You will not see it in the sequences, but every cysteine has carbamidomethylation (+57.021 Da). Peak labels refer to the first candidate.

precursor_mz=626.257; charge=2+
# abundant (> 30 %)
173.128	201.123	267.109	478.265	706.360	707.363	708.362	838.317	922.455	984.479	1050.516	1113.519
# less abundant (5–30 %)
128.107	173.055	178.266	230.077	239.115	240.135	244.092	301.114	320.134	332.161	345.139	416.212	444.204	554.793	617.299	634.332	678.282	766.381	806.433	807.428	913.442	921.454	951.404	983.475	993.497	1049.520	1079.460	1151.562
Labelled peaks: 678.282: y(5); 838.317: y(6) +C; 951.404: y(7) +L; 1079.460: y(9) +GA; 173.055: b(1) +(+43.01)-E; 230.077: b(2) +G; 301.114: b(3) +A
Potential peptides:
* (+43.01)-EGALCEENMR (prob. 0.40)
Observed mass: 1250.499 Da

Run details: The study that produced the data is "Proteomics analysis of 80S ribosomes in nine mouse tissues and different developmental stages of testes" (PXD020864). The sample material stems from Mus musculus. Conditions of this sample: material: liver; time: adult; extract: 80S ribosome (monosome) proteins. The digest was prepared with trypsin. MS/MS on Orbitrap Fusion Lumos, fragmentation by HCD.